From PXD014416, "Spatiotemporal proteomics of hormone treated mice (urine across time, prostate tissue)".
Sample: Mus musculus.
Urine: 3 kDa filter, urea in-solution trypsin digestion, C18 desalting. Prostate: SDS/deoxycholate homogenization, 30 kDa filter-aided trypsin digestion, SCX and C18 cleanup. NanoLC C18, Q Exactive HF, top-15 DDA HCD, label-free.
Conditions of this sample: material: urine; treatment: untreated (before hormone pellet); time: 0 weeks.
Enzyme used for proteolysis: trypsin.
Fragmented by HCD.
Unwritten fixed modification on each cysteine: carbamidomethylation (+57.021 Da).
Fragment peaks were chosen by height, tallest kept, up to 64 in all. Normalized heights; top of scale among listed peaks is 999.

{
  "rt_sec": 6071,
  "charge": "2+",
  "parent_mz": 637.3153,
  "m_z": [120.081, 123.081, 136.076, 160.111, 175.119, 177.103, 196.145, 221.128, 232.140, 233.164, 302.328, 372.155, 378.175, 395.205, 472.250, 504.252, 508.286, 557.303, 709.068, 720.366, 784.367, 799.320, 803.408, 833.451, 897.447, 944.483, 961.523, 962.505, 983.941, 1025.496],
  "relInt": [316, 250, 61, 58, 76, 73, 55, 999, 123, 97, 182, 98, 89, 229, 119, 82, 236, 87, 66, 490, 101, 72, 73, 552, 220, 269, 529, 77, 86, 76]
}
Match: TFQLM[Oxidation]ELYGR - 99%
Modified residues: oxidation on M5 | Chemical formula: C57H88N14O17S | Monoisotopic mass: 1272.6173 Da | Share of listed intensity explained: 65% | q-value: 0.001
Fragment assignments: 221.128 -> a2; 833.451 -> y7-CH4SO; 720.366 -> y6-CH4SO; 120.081 -> Imm-F; 508.286 -> y4; 395.205 -> y3; 897.447 -> y7; 232.140 -> y2; 472.250 -> b4-H2O; 784.367 -> y6; 378.175 -> y3-NH3; 504.252 -> y8-H2O++; 1025.496 -> y8; 175.119 -> y1; 136.076 -> Imm-Y